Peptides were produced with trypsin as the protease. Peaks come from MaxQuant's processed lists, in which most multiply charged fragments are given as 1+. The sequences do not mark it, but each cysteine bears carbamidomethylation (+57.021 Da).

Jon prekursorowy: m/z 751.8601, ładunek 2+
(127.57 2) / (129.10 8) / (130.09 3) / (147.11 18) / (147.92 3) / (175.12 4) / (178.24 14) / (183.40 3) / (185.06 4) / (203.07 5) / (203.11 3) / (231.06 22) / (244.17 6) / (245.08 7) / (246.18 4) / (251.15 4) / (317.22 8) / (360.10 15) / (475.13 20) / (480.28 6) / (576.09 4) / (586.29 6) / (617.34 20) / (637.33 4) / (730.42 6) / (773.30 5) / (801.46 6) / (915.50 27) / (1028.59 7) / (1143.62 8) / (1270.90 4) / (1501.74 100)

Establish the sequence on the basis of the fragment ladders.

Precursor neutral mass is 1501.706 Da (m/z 751.8601, charge state 2+).

Series: y; read from: C-terminus; start: water plus a proton (19.018):
y1 147.11: +128.09 = K
y2 246.18: +99.07 = V
y3 317.22: +71.04 = A
y4 480.28: +163.06 = Y
y5 617.34: +137.06 = H
y6 730.42: +113.08 = L/I
y7 801.46: +71.04 = A
y8 915.50: +114.04 = N
y9 1028.59: +113.09 = L/I
y10 1143.62: +115.03 = D
What is left from the last y ion to MH+: 359.09 = a stretch that the mass alone does not identify

b ladder, read from the N-terminal end, beginning with a proton (1.007):
b2 231.06: +230.05 = possibly D + D
b3 360.10: +129.04 = E
b4 475.13: +115.03 = D
b? 773.30: +298.17 = a stretch that the mass alone does not identify

Sequence with mass gaps: {230.05}EDLNALHYAVK. Each L may be isoleucine.

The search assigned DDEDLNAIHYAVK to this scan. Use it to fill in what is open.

The gap of 230.05 is DD, calculated 230.054.
Total: 1501.705 Da calculated, 1501.706 Da from the precursor.

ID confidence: near certain, 99%
Peaks accounted for: {"129.10": "y1-H2O", "130.09": "y1-NH3", "147.11": "y1", "203.07": "a2", "231.06": "b2", "245.08": "int DE", "246.18": "y2", "317.22": "y3", "360.10": "b3", "475.13": "b4", "480.28": "y4", "617.34": "y5", "730.42": "y6", "773.30": "b7", "801.46": "y7", "915.50": "y8", "1028.59": "y9", "1143.62": "y10"}